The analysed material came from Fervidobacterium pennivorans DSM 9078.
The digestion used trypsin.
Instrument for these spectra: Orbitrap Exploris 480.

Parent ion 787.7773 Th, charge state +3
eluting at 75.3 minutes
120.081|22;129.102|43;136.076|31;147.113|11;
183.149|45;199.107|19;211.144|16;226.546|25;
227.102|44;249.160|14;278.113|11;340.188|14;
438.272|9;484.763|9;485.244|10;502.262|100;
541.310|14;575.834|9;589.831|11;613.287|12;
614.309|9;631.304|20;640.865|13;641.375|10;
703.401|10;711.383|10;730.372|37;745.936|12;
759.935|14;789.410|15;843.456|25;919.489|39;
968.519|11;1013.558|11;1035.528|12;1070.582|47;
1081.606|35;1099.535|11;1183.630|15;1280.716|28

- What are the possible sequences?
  {"PELKGWKEIPIGGLIVEPGNSK": "99%"}

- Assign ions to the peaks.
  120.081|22 none;129.102|43 y1-H2O;136.076|31 none;147.113|11 y1;
183.149|45 int. IP-CO;199.107|19 a2;211.144|16 int. IP;226.546|25 none;
227.102|44 b2;249.160|14 none;278.113|11 none;340.188|14 b3;
438.272|9 int. PIGGL;484.763|9 b8^2+;485.244|10 none;502.262|100 y5;
541.310|14 b9^2+;575.834|9 none;589.831|11 b10^2+;613.287|12 none;
614.309|9 none;631.304|20 y6;640.865|13 y13^2+;641.375|10 none;
703.401|10 b13^2+;711.383|10 b6;730.372|37 y7;745.936|12 none;
759.935|14 b14^2+;789.410|15 none;843.456|25 y8;919.489|39 none;
968.519|11 b8;1013.558|11 y10;1035.528|12 none;1070.582|47 y11;
1081.606|35 b9;1099.535|11 none;1183.630|15 none;1280.716|28 y13

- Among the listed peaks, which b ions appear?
  b2, b3, b6, b8, b9, b10, b13 and b14.

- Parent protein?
  2-oxoacid:acceptor oxidoreductase, delta subunit, pyruvate/2-ketoisovalerate family (Ferpe_1202, H9UCP7), residues 2 to 23.